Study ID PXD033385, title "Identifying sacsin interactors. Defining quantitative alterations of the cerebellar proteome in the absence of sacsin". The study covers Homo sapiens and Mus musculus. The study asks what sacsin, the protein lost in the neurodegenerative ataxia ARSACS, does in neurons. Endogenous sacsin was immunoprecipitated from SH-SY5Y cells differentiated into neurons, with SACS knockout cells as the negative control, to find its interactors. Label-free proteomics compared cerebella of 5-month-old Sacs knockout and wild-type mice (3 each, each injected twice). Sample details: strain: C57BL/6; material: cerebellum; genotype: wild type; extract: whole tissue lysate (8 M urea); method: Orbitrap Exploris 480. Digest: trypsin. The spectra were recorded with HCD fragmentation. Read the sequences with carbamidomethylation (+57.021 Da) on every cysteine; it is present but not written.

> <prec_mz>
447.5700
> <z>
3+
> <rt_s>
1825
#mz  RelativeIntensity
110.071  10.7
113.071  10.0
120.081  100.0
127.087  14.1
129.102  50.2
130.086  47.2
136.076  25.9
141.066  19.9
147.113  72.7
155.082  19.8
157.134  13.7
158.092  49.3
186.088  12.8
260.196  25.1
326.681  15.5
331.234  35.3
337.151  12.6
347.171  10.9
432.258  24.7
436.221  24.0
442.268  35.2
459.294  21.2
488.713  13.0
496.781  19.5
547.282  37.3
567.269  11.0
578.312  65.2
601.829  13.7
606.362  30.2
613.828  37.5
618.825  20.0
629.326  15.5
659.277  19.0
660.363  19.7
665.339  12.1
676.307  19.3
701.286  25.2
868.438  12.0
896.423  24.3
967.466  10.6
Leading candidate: NAYRTEFQALK
Reliability: 99%
Other possibilities: none found
PTMs: none
Chemical formula: C60H93N17O18
Monoisotopic mass: 1339.6884 Da
Mass error: -0.2 ppm
Matched intensity: 60%
Bond coverage: 8 of 10
Measured neutral mass: 1339.688 Da
Order not shown by the fragments: R4-E6
Interpreted peaks:
- 120.08: Imm-F
- 129.10: y1-H2O
- 130.09: y1-NH3
- 136.08: Imm-Y
- 147.11: y1
- 158.09: a2
- 186.09: b2
- 260.20: y2
- 331.23: y3
- 347.17: int FQA
- 442.27: y4-NH3
- 459.29: y4
- 496.78: y8++
- 578.31: y9++
- 606.36: y5
- 613.83: y10++